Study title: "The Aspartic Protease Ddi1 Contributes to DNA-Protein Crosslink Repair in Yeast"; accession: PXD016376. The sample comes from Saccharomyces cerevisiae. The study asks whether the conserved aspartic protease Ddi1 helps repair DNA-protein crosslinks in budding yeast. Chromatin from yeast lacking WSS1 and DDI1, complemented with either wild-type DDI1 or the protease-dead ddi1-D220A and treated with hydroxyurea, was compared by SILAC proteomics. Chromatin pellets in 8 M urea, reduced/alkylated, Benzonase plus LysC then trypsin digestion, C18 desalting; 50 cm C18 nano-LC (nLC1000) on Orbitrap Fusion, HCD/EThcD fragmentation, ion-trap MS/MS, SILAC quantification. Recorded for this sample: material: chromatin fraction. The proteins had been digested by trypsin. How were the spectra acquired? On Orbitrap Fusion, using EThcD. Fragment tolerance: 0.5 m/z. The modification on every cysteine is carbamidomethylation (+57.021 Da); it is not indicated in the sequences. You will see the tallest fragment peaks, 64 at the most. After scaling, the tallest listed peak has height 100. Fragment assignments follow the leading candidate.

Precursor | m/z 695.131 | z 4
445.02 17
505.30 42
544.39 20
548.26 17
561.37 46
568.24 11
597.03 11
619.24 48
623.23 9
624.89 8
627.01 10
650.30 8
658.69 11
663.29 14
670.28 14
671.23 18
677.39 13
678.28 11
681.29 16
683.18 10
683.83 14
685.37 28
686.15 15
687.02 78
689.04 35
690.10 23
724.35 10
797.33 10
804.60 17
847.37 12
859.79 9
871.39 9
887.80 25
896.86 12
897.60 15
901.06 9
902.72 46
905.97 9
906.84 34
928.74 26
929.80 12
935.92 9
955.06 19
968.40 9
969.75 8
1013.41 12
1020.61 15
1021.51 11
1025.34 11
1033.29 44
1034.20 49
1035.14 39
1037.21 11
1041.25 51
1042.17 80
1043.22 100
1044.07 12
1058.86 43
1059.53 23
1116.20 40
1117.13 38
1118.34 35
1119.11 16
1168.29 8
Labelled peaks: 804.60 (y13++), 1041.25 (y17++), 548.26 (z4), 663.29 (z5 +D), 871.39 (z7 +AH), 1033.29 (z17++), 544.39 (c5), 1058.86 (c19++), 1116.20 (c20++ +D)
Potential peptides:
1. TVVQVAVQMITLIEDLHAHDLIYR	90%
Mods: none; Chemical formula: C125H205N33O36S; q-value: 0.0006; Observed mass: 2776.495 Da; Order not fixed by the main ion series: T1-V5, A6-V7, Q8-T11, L12-H17, A18-H19, L21-R24